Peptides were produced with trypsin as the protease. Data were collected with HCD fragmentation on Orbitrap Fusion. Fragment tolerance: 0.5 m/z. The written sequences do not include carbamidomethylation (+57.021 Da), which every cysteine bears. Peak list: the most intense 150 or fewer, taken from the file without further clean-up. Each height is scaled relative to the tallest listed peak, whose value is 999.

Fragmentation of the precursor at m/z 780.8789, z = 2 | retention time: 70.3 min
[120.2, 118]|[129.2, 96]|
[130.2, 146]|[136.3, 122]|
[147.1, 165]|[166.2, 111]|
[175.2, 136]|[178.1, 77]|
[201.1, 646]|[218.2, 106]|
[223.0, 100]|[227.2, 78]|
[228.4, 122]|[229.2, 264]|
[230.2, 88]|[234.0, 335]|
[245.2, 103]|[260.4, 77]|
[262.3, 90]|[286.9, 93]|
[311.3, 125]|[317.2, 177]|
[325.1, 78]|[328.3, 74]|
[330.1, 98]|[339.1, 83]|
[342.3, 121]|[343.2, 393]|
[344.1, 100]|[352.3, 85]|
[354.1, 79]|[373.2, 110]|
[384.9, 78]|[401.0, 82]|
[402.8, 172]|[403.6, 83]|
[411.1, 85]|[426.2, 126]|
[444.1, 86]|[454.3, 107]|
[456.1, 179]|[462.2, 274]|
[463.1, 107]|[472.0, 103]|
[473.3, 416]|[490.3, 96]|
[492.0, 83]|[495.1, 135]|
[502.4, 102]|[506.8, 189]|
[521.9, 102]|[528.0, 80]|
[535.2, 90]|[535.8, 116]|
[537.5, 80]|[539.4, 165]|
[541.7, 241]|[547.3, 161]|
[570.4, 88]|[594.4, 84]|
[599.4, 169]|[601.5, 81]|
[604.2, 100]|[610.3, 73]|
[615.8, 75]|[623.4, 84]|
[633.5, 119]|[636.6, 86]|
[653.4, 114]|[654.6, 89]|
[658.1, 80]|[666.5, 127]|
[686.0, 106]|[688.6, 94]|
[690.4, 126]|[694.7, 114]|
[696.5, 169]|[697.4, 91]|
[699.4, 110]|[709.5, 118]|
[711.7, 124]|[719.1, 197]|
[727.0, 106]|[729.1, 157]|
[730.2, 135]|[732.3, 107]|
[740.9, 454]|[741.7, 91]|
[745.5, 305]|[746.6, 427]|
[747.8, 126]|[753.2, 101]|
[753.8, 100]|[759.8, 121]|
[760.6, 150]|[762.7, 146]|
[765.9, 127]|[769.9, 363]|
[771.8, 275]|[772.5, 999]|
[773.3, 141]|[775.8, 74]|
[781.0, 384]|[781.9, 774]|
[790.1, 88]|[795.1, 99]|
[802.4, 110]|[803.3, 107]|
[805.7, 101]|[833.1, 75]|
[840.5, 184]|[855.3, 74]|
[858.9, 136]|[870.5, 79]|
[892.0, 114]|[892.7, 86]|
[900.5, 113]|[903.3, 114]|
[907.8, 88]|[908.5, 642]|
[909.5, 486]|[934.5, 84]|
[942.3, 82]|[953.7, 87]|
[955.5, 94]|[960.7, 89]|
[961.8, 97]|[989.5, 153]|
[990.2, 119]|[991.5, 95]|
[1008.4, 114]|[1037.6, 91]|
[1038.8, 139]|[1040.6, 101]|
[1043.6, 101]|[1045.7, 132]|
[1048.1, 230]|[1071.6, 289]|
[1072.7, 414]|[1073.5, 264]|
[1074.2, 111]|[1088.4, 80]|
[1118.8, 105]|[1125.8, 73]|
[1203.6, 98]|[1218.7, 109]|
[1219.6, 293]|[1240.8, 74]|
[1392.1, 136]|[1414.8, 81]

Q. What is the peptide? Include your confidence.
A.
1) DLNFYYGSFHGLK	99%

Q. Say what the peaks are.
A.
| m/z | ion |
|---|---|
| 120.2 | imm(F) |
| 129.2 | y1-H2O |
| 136.3 | imm(Y) |
| 147.1 | y1 |
| 201.1 | a2 |
| 229.2 | b2 |
| 260.4 | y2 |
| 317.2 | y3 |
| 325.1 | b3-H2O |
| 343.2 | b3 |
| 454.3 | y4 |
| 473.3 | b4-NH3 |
| 490.3 | b4 |
| 601.5 | y5 |
| 653.4 | b5 |
| 658.1 | y11-H2O++ |
| 745.5 | y7 |
| 855.3 | b7-H2O |
| 908.5 | y8 |
| 1071.6 | y9 |
| 1218.7 | y10 |
| 1414.8 | b12 |

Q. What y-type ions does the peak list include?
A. y1, y2, y3, y4, y5, y7, y8, y9 and y10.

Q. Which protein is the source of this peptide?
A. Phosphate ABC transporter ATP-binding protein (pstB, A0A1S1P803), residues 29 to 41.

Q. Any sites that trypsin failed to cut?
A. Count: 0.